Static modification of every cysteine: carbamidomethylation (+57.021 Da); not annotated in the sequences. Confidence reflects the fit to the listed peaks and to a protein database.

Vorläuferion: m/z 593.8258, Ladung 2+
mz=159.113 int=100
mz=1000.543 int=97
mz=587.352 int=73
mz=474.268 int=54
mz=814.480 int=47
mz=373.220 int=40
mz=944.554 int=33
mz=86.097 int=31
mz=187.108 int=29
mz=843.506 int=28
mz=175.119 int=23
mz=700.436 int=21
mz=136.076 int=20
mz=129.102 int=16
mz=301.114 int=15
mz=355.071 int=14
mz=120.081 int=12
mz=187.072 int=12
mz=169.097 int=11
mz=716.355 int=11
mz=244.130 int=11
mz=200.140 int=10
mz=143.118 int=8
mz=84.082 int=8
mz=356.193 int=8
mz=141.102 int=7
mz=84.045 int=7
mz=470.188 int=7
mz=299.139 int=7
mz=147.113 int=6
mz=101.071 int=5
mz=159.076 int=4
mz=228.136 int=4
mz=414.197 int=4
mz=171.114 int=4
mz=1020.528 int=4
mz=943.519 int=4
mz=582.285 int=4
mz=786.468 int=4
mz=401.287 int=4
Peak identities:
imm E-H2O: 84.05
imm L/I: 86.10
internal-GE-CO: 159.08
a(2)+: 159.11
b(2)-H2O+: 169.10
y(1)+: 175.12
internal-GE: 187.07
b(2)+: 187.11
internal-NL-CO: 200.14
internal-NL: 228.14
b(3)+: 244.13
internal-GEN: 301.11
y(3)-NH3+: 356.19
y(3)+: 373.22
internal-GENL: 414.20
b(5)-NH3+: 470.19
y(4)+: 474.27
b(6)-H2O+: 582.29
y(5)+: 587.35
y(6)+: 700.44
y(7)+: 814.48
y(8)+: 943.52
y(9)+: 1000.54
Proposed peptide: SVGENLLTPTR
P(correct): 0.99
Mass error: +1.4 ppm
Cleavages seen: 8 of 10
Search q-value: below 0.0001
Organism: Verticillium dahliae

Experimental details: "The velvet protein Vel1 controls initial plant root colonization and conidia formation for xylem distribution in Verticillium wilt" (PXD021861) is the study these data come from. The sample was taken from Verticillium dahliae JR2. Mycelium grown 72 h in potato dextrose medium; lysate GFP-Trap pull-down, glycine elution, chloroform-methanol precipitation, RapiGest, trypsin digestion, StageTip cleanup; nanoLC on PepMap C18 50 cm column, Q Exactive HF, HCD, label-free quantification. Recorded for this sample: strain: JR2; material: mycelium; medium: potato dextrose medium; time: 72 h growth; extract: GFP-Trap affinity pull-down. The peptides come from proteins digested with trypsin. Tandem mass spectra were obtained on Q Exactive HF. Note that fragments of known charge are reported as if singly charged.